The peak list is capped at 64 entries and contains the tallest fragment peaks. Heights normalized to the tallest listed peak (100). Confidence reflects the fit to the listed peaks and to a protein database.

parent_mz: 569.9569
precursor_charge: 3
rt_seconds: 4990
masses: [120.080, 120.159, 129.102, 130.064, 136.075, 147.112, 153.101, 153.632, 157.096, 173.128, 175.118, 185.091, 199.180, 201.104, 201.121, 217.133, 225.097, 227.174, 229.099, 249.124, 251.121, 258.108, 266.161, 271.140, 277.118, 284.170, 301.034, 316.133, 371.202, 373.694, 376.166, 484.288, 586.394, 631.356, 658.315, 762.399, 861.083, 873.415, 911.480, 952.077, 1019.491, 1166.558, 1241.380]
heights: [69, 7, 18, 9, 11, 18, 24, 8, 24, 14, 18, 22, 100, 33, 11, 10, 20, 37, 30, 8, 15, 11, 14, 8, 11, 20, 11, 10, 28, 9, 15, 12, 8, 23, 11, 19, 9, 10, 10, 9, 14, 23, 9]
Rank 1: ILSPMFEQMFLSHK
P(correct): 0.99
PTMs: none
Chemical formula: C79H122N18O20S2
Calculated mass: 1706.8524 Da
Precursor mass error: -2.1 ppm
Intensity explained: 77%
Backbone bonds with an ion: 9 of 13
Protein: Putative Patatin-like phospholipase (NITMOv2_3043, A0A0K2GER8)
Taxon: Nitrospira moscoviensis
Observed mass: 1706.849 Da
Fragment assignments:
ion	m/z
a(2)	199.180
imm F	120.080
b(2)	227.174
int(PM-CO)	201.104
int(PM)	229.099
y(3)	371.202
int(SP-CO)	157.096
y(9)	1166.558
y(5)	631.356
int(SP)	185.091
int(SH)	225.097
y(2)	284.170
y(6)	762.399
y(1)	147.112
y(1)-H2O	129.102
int(PMF)	376.166
y(8)	1019.491
int(LS-CO)	173.128
y(2)-H2O	266.161
y(4)	484.288
int(EQ)	258.108
int(FE)	277.118
int(LS)	201.121
int(SPM)	316.133
y(7)-NH3	873.415
int(FE-CO)	249.124

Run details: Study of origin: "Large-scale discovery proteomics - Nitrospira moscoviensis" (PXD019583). The sample was taken from Nitrospira moscoviensis. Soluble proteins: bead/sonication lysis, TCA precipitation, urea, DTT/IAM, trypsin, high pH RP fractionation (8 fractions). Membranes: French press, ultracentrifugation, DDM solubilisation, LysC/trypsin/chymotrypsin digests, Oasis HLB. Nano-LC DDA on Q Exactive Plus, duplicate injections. Sample conditions: run type: fraction series; strain: M-1; genome: NZ_CP011801.1; material: cells; medium: NOB mineral salts medium with nitrite; setting: membrane bioreactor, steady state; extract: soluble protein fraction, high pH reversed-phase fractionated; fraction: high pH fraction 8. Proteins were subjected to digestion with trypsin.